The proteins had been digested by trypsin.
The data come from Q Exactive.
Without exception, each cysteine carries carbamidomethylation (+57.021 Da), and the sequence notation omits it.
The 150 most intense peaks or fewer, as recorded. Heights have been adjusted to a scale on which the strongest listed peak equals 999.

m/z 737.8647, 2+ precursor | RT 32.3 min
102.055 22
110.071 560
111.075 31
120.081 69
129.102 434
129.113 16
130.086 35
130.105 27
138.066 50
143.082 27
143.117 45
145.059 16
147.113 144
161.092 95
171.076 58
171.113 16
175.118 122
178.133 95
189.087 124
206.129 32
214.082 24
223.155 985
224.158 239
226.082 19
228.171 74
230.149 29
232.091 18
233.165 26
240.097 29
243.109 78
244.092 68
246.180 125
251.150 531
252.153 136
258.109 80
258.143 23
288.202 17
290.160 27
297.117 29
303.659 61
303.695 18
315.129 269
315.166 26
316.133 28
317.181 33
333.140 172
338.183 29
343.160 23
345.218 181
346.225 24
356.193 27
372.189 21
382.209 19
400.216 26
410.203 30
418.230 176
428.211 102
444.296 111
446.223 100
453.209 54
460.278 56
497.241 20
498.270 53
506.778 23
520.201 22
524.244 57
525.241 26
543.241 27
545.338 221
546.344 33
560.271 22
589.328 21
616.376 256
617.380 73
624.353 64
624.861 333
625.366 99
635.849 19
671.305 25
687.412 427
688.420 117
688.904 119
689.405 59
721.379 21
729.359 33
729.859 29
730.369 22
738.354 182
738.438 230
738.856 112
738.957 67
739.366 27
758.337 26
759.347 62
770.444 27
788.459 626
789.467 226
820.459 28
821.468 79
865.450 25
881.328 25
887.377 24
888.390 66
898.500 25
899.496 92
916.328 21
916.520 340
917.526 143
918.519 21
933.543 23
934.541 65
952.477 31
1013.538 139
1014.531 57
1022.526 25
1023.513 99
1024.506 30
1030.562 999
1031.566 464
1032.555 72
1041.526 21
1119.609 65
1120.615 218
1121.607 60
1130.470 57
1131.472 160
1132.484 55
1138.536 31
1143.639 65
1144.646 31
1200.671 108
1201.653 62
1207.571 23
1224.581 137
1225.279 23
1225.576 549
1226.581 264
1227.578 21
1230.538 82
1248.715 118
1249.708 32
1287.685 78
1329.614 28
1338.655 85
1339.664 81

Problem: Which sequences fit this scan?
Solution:
1. HISDASFEQDVVK 0.99

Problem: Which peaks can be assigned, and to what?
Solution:
* 102.055 = immonium E
* 110.071 = immonium H
* 111.075 = immonium H M+1
* 120.081 = immonium F
* 129.102 = y(1)-H2O
* 130.086 = y(1)-NH3
* 130.105 = y(1)-H2O M+1
* 147.113 = y(1)
* 223.155 = a(2)
* 224.158 = a(2) M+1
* 228.171 = y(2)-H2O
* 246.180 = y(2)
* 251.150 = b(2)
* 252.153 = b(2) M+1
* 338.183 = b(3)
* 343.160 = internal QDV
* 453.209 = b(4)
* 460.278 = y(4)
* 520.201 = internal FEQD
* 524.244 = b(5)
* 560.271 = y(10)-H2O 2+
* 729.359 = parent-NH3 2+
* 729.859 = parent-NH3 2+ M+1
* 758.337 = b(7)
* 887.377 = b(8)
* 1022.526 = y(9)
* 1130.470 = b(10)
* 1207.571 = y(11)-NH3
* 1224.581 = y(11)
Looks chimeric with: TSSGINQTAATVGLR/2 at m/z 738.40, with y(1) 175.118, b(2) 189.087, y(2) 288.202, b(4) 333.140, y(4) 444.296, b(5) 446.223, y(5) 545.338, y(6) 616.376, y(7) 687.412, y(8) 788.459, y(9) 916.520, y(10) 1030.562, y(11) 1143.639, y(12) 1200.671